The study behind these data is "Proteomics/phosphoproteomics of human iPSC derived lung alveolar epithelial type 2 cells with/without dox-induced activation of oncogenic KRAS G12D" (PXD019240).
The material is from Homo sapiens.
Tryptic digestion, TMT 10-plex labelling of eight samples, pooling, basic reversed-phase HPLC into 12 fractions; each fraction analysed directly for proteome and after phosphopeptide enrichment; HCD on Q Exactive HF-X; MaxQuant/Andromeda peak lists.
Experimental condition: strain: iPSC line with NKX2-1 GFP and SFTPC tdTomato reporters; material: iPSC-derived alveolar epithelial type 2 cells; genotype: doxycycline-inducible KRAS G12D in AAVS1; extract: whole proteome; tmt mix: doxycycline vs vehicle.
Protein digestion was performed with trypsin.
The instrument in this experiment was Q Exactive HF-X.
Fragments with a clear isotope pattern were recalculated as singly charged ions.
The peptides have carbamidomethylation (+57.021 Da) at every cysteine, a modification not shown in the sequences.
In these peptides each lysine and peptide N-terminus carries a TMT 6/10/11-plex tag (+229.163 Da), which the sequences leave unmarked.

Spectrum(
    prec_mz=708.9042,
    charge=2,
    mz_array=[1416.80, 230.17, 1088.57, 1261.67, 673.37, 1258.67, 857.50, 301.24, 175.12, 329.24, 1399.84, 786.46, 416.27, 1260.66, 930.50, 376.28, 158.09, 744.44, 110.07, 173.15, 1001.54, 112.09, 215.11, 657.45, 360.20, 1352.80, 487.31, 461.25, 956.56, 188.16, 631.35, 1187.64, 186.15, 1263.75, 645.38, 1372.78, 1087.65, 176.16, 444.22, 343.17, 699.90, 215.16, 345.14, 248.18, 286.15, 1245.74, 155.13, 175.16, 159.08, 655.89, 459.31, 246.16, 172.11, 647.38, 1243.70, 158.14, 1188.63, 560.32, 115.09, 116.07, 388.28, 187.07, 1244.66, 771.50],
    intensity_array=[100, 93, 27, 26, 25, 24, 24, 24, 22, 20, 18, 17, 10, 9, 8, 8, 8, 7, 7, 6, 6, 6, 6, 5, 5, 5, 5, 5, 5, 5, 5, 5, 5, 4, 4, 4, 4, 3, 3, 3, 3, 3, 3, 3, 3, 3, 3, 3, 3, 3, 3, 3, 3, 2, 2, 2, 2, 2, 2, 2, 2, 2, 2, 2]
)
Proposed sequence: VSAGEIAVTGAGR
Probability: 99%
Mods: only the fixed ones; Calculated mass: 1415.7935 Da; Matched intensity: 71%; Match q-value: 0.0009; Taxon: Homo sapiens; Observed mass: 1415.794 Da; Residues whose order the peaks leave open: G4-E5, G10-G12
Annotation: parent 1416.80, cleaved tag 230.17, y12 1088.57, b5 673.37, b7 857.50, a1 301.24, y1 175.12, b1 329.24, b6 786.46, b2 416.27, y10 930.50, y1-NH3 158.09, y8 744.44, y11 1001.54, Imm-R-NH3 112.09, y2-NH3 215.11, y4 360.20, b3 487.31, y5 461.25, b8 956.56, y7 631.35, a5 645.38, y5-NH3 444.22, y4-NH3 343.17, parent-H2O(2+) 699.90, internal SAGE 345.14, y3-NH3 286.15, a3 459.31, y6 560.32, a2 388.28